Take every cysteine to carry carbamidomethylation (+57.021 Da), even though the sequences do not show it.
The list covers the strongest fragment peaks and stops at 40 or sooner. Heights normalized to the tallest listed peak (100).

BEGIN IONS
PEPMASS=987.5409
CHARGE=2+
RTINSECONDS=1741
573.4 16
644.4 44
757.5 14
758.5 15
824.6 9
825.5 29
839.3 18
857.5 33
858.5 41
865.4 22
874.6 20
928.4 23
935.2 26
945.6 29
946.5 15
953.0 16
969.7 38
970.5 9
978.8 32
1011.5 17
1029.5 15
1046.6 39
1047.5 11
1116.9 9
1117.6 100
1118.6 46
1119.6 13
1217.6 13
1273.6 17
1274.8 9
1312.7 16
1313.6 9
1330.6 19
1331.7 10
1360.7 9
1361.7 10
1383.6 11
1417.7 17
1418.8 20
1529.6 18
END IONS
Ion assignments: y5 = 573.4, y6 = 644.4, y7 = 757.5, y8 = 858.5, y9 = 945.6, y10 = 1046.6, y11 = 1117.6, y13 = 1273.6, y14 = 1360.7, y15 = 1417.7, y18(2+) = 874.6, b8 = 758.5, b9 = 857.5, b10 = 928.4, b11 = 1029.5, b13 = 1217.6, b14 = 1330.6, b16 = 1529.6, b9-18 = 839.3, b11-18 = 1011.5, b14-18 = 1312.7, b15-18 = 1383.6, prec-18(2+) = 978.8, y9 iso1 = 946.5, y10 iso1 = 1047.5, y11 iso1 = 1118.6, y13 iso1 = 1274.8, b14-18 iso1 = 1313.6, b14 iso1 = 1331.7
Top candidate: ILVACGSGVATSTIAQQAVK - almost certain
Matched intensity: 77%
Backbone bonds with an ion: 13 of 19
Source protein: PTS galactitol transporter subunit IIB (B2M23_10940, A0AAC9QUY7)
Observed mass: 1973.067 Da
Stretches of unproven order: V3-C5, Q17-K20

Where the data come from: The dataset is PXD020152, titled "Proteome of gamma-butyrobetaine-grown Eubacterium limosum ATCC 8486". The sample material stems from Eubacterium limosum. Sample details: strain: ATCC 8486; genome: CP019962.1; material: cells; treatment: gamma-butyrobetaine as growth substrate; dose: 50 mM; medium: defined anaerobic low salt medium. The protein sample was treated with trypsin for digestion. Recorded on Orbitrap Fusion. Fragment tolerance: 0.5 m/z.